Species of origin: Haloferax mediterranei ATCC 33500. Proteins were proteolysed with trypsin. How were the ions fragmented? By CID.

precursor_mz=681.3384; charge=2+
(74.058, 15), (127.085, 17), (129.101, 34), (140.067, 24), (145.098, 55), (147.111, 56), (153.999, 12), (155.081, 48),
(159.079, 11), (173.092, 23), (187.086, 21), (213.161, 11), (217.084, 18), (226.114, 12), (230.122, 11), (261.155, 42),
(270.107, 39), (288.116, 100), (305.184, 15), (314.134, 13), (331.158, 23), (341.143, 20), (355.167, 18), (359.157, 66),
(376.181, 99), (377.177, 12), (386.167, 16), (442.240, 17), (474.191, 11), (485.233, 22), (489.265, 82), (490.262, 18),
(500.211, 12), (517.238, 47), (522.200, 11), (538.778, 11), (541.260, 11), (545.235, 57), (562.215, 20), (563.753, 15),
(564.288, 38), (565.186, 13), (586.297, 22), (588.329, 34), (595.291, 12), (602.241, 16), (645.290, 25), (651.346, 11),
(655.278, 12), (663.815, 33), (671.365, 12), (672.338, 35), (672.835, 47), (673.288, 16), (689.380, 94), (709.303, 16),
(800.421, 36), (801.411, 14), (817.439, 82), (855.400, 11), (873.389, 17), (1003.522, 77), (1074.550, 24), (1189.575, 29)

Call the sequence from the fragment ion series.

Precursor at m/z 681.3384 and 2+, hence neutral mass 1360.662 Da.

Start at 19.018 (water plus a proton) and follow the y series from the C-terminus:
y1 147.111: +128.093 = K
y2 261.155: +114.044 = N
y3 376.181: +115.026 = D
y4 489.265: +113.084 = L/I
y5 588.329: +99.064 = V
y6 689.380: +101.051 = T
y7 817.439: +128.059 = Q
y8 1003.522: +186.083 = W
y9 1074.550: +71.028 = A
y10 1189.575: +115.025 = D
Going from the last y ion to the whole peptide (MH+): 172.09 = a gap that fits A + T (order open)

The b ladder begins at 1.007 (a proton) and is read from the N-terminus:
b2 173.092: +172.085 = a gap that fits A + T (order open)
b3 288.116: +115.024 = D
b4 359.157: +71.041 = A
b5 545.235: +186.078 = W
b6 673.288: +128.053 = Q

These steps get as far as [172.085 Da]DAWQTVLDNK, leaving the gaps open. Mass does not tell L from I, so L stands for either.

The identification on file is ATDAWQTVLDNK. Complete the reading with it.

AT accounts for the 172.085 gap (calc. 172.085).
Total: 1360.662 Da calculated, 1360.662 Da from the precursor.

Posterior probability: 0.99
Matched peaks: 288.116 (b3+); 376.181 (y3+); 689.380 (y6+); 489.265 (y4+); 817.439 (y7+); 1003.522 (y8+); 359.157 (b4+); 545.235 (b5+); 147.111 (y1+); 145.098 (a2+); 155.081 (b2-H2O+); 517.238 (a5+); 672.835 (precursor-NH3++); 261.155 (y2+); 270.107 (b3-H2O+); 800.421 (y7-NH3+); 672.338 (precursor-H2O++); 588.329 (y5+); 129.101 (y1-H2O+); 1189.575 (y10+); 1074.550 (y9+); 331.158 (a4+); 173.092 (b2+); 586.297 (y10-H2O++); 341.143 (b4-H2O+); 673.288 (b6+); 655.278 (b6-H2O+); 595.291 (y10++); 671.365 (y6-H2O+); 855.400 (b8-H2O+); 213.161 (internal-VL)